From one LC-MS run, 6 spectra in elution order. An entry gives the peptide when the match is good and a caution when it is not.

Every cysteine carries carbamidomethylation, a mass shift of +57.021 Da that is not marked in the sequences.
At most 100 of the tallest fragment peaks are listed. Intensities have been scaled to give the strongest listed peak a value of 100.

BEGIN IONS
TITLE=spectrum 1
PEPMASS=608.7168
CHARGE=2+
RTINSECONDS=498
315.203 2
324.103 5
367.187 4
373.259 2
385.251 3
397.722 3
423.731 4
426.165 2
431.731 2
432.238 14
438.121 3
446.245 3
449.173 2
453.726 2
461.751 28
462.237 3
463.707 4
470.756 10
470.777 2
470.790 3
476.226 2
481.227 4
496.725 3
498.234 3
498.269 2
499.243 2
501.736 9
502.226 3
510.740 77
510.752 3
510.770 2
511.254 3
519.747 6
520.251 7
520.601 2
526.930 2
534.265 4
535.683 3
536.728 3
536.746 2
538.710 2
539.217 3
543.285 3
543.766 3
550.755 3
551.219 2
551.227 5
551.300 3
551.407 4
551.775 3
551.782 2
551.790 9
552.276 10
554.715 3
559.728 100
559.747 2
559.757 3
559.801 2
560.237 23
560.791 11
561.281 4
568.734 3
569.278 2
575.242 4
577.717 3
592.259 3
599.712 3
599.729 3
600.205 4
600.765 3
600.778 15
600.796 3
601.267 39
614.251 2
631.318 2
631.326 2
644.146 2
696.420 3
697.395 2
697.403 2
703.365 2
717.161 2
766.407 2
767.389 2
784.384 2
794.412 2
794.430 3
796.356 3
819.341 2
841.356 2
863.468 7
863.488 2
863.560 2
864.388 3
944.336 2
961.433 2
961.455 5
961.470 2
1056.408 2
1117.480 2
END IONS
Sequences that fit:
#1 CSY(+79.97)IS(+79.97)RDR	low, 45%
#2 CS(+79.97)Y(+79.97)ISRDR	very low, 25%
#3 CS(+79.97)YIS(+79.97)RDR	very low, 20%
Assigned peaks (top candidate): y3 +RDR at 446.245, y7 at 1056.408, b7-H3PO4 at 944.336, precursor-H3PO4²⁺ at 559.728, precursor-H2O²⁺ at 599.712, precursor-NH3²⁺ at 600.205

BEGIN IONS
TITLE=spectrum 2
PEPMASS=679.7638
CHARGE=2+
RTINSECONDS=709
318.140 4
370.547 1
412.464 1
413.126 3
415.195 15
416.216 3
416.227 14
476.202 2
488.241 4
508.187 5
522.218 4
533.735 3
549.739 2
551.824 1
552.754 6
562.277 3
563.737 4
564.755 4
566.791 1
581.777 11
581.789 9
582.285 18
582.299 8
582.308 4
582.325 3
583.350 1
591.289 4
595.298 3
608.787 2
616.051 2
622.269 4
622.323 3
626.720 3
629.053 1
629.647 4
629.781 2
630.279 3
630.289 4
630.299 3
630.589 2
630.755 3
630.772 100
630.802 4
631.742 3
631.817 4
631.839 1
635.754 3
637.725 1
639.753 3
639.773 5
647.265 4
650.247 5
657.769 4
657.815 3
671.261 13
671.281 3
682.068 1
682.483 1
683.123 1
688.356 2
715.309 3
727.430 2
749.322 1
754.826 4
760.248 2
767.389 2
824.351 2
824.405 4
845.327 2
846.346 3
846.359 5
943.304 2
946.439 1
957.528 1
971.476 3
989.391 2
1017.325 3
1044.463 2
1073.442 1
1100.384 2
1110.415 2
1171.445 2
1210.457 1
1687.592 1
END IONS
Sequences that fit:
#1 RS(+79.97)PSPGNS(+79.97)PSGR	low, 40%
#2 RSPS(+79.97)PGNS(+79.97)PSGR	very low, 20%
#3 something else	low, 40%
Assigned peaks (top candidate): y4 at 416.227, b4 at 508.187, b8 at 943.304, b8-H3PO4 at 845.327, precursor-H3PO4²⁺ at 630.772, precursor-NH3²⁺ at 671.261

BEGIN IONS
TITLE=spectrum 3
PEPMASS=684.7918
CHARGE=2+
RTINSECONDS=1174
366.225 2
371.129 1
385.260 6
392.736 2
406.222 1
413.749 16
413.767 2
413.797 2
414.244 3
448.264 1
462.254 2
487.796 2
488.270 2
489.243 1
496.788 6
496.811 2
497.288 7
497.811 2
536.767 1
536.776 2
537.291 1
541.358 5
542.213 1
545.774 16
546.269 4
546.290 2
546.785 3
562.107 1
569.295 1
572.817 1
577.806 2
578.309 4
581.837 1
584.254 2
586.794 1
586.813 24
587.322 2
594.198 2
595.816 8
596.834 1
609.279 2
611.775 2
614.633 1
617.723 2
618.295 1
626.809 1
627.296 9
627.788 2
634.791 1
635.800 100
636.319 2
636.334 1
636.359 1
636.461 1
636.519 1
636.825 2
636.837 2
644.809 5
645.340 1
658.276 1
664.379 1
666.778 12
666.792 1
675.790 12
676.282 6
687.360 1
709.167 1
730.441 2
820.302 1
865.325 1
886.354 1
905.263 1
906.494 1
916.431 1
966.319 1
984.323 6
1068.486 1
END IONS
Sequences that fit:
#1 (-17.03)-QS(+79.97)PS(+79.97)PSTRPIR	fairly high, 90%
PTMs: cyclisation to pyroglutamate on the N-terminus, phosphorylation on S2 and phosphorylation on S4; Formula: C51H87N17O23P2; Bonds covered: 4 of 10
Assigned peaks: y3 +PIR at 385.260, y4 +R at 541.358, y7²⁺ +PST at 413.749, y9²⁺ +PS(+79.97) at 545.774, b8 at 984.323, y8-H3PO4²⁺ at 448.264, y9-H3PO4²⁺ at 496.788, y9-H2O²⁺ at 536.767, b6-H2O at 709.167, b8-H3PO4 at 886.354, b8-H2O at 966.319, precursor-H3PO4²⁺ at 635.800, precursor-H2O²⁺ at 675.790, precursor-NH3²⁺ at 676.282, y9-H3PO4²⁺ iso1 at 497.288

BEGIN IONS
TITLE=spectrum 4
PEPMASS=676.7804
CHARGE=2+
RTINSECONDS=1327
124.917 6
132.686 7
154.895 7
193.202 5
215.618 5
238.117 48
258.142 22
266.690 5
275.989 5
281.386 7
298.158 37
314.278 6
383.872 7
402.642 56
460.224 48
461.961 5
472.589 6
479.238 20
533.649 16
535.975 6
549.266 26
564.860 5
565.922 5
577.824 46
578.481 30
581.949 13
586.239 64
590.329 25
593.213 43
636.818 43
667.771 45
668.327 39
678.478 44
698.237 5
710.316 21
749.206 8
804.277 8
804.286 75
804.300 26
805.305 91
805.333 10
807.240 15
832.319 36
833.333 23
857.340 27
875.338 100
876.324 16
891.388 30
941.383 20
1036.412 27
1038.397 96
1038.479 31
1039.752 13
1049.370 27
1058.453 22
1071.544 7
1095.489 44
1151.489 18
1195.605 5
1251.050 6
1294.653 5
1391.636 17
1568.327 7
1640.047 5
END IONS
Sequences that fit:
#1 NSLYAPDY(+79.97)SSR	fairly high, 90%
PTMs: phosphorylation on Y8; Formula: C55H82N15O23P; Bonds covered: 4 of 10
Assigned peaks: y6 at 804.286, y7 +A at 875.338, y8 +Y at 1038.397, y9 +L at 1151.489, b5 at 549.266, b4-H2O at 460.224, precursor-H2O²⁺ at 667.771

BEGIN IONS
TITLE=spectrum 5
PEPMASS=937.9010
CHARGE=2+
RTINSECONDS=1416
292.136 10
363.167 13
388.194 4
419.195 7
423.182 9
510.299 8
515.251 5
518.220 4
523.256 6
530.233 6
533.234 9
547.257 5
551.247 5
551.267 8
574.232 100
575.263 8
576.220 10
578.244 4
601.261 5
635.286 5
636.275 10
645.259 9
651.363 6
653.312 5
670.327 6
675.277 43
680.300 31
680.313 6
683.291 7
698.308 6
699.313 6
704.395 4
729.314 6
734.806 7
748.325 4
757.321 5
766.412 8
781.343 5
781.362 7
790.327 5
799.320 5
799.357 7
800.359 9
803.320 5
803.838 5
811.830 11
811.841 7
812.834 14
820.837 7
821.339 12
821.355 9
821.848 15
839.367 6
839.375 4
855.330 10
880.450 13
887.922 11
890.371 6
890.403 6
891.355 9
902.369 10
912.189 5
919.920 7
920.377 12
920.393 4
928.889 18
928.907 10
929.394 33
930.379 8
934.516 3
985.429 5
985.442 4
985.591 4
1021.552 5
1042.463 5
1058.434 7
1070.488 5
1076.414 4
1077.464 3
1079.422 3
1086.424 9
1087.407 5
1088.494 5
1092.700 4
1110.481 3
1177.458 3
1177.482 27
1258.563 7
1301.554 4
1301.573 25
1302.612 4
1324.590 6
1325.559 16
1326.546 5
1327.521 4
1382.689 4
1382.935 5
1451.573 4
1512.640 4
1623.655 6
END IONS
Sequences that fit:
#1 AYQSTFTGETNTPY(+79.97)SK	high, 99%
PTMs: phosphorylation on Y14; Formula: C79H116N19O32P; Bonds covered: 9 of 15
Assigned peaks: y4 at 574.232, y5 +T at 675.277, y7 +TN at 890.371, y9 +GE at 1076.414, y10 +T at 1177.482, y13 +STF at 1512.640, y14²⁺ +Q at 820.837, y15²⁺ +Y at 902.369, b3 +AYQ at 363.167, b5 +ST at 551.247, b6 +F at 698.308, b7 +T at 799.357, b9 +GE at 985.429, b12 +TNT at 1301.573, y9-H2O at 1058.434, y14-H2O²⁺ at 811.841, b5-H2O at 533.234, b6-H2O at 680.300, b7-H2O at 781.343, b8-NH3 at 839.367, b14-H2O at 1623.655, a5 at 523.256, precursor-H2O²⁺ at 928.889, precursor-NH3²⁺ at 929.394, y14²⁺ iso1 at 821.339, y14²⁺ iso2 at 821.848

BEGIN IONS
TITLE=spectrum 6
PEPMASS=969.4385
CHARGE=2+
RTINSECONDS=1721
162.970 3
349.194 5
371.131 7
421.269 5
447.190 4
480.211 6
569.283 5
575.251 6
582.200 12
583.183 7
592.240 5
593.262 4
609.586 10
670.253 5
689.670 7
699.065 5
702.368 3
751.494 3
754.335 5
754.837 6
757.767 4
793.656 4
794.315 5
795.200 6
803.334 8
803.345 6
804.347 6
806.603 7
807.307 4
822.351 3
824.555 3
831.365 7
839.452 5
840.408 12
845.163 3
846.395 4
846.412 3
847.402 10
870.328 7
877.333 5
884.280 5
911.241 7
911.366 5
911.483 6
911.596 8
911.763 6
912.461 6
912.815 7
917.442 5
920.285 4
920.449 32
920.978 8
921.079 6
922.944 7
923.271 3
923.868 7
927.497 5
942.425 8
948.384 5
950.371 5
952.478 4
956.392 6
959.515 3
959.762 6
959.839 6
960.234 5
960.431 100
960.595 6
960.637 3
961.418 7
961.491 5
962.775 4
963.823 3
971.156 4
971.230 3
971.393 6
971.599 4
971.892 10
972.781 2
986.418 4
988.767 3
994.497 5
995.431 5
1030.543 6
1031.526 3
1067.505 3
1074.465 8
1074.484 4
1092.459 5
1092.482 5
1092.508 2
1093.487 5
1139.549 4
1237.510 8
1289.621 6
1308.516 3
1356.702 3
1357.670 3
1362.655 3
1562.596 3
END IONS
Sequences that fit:
#1 EERS(+79.97)PQTLAPVGEDAMK	high, 99%
PTMs: phosphorylation on S4; Formula: C77H129N22O32PS; Bonds covered: 8 of 16
Assigned peaks: y3 +AMK at 349.194, y5 +ED at 593.262, y8 +PVG at 846.395, y9 +A at 917.442, y10 +L at 1030.543, y13 +PQT at 1356.702, y15²⁺ +RS(+79.97) at 840.408, b4 at 582.200, b6 +PQ at 807.307, b9 +TLA at 1092.482, y4-NH3 at 447.190, y5-H2O at 575.251, b9-H3PO4 at 994.497, b9-H2O at 1074.465, b15-NH3²⁺ at 822.351, b16-H3PO4²⁺ at 847.402, precursor-H3PO4²⁺ at 920.449, precursor-H2O²⁺ at 960.431, b9 iso1 at 1093.487

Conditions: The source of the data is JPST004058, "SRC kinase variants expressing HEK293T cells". Sample from Homo sapiens. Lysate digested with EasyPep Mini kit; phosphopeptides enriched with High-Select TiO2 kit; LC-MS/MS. Conditions of this sample: strain: HEK293T; material: cell lysate; extract: TiO2 phosphopeptide enrichment. Cleaved with trypsin.